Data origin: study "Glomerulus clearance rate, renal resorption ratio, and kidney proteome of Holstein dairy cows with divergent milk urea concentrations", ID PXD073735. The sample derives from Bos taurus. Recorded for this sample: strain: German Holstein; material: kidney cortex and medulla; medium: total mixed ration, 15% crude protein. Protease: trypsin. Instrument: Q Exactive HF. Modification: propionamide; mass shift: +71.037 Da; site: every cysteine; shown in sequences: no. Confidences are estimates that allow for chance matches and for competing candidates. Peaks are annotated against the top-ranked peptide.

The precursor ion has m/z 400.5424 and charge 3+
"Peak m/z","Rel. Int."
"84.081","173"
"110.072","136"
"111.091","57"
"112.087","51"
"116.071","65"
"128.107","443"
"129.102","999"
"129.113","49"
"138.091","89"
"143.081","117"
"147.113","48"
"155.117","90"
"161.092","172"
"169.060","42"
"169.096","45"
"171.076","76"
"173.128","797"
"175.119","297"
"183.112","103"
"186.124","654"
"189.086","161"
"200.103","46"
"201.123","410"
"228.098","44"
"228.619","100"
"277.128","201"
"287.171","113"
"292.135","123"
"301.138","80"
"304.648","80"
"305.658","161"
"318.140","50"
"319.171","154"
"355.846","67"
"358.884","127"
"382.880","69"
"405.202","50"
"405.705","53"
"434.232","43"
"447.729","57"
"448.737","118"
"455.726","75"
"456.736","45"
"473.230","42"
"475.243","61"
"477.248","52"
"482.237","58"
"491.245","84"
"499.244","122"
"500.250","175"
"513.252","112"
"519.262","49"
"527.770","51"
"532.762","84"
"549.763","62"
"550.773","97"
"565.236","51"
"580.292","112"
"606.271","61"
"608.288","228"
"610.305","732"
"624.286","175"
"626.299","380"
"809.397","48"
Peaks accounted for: no assignments
Plausible peptides: none found